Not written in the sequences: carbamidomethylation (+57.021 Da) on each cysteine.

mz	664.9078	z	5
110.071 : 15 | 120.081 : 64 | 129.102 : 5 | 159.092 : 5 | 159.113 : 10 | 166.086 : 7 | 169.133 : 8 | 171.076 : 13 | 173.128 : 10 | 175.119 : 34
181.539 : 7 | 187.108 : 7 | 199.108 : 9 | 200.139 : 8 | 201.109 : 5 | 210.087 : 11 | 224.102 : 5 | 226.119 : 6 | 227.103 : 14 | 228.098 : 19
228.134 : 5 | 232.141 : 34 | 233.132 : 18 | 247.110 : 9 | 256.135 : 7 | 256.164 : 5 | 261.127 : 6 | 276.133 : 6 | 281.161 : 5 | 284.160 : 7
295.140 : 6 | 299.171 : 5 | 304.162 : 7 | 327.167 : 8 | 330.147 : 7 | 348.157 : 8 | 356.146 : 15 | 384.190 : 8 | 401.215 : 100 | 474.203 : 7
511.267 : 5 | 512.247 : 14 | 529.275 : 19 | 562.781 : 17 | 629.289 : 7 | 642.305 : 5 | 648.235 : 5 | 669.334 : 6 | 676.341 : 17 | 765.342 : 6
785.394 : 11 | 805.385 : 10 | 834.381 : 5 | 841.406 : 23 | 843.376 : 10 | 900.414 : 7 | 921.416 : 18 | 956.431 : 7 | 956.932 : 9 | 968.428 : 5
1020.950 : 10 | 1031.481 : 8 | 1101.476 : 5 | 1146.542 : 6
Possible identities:
1) GSTVM[+15.9949]IPSYALHHDPQHWSEPEEFQPER: very likely, 90%
Formula: C147H210N40O47S | Theoretical neutral mass: 3319.4993 Da | Error: +1.0 ppm | Intensity explained: 59% | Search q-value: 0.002 | Protein's organism: Mus musculus
Annotated peaks: 110.071 -> immonium H; 120.081 -> immonium F; 159.092 -> immonium W; 175.119 -> y1; 199.108 -> int(EP-CO); 201.109 -> y3(2+); 226.119 -> int(PQ); 227.103 -> int(EP); 228.098 -> b3-H2O; 233.132 -> int(M[+15.9949]I-CO); 247.110 -> int(VM[+15.9949]); 256.135 -> y4-H2O(2+); 261.127 -> int(M[+15.9949]I); 276.133 -> int(FQ); 304.162 -> y2; 327.167 -> b4-H2O; 330.147 -> int(TVM[+15.9949]-H2O); 348.157 -> int(TVM[+15.9949]); 356.146 -> int(EPE); 384.190 -> y3-NH3; 401.215 -> y3; 474.203 -> b5-H2O; 511.267 -> y4-H2O; 512.247 -> y4-NH3; 529.275 -> y4; 669.334 -> int(PSYALH); 676.341 -> y5; 805.385 -> y6; 1031.481 -> y8

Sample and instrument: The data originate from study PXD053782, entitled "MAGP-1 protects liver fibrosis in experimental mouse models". The sample material stems from Mus musculus. Sample conditions: material: liver extracellular matrix scaffold; genotype: wild type (Mfap2+/+ littermate); treatment: carbon tetrachloride (CCl4) injection; time: 8 weeks of CCl4; extract: decellularized insoluble matrix, in-solution digest. The proteins had been digested by trypsin. Fragment spectra were generated by HCD and measured on LTQ Orbitrap Elite.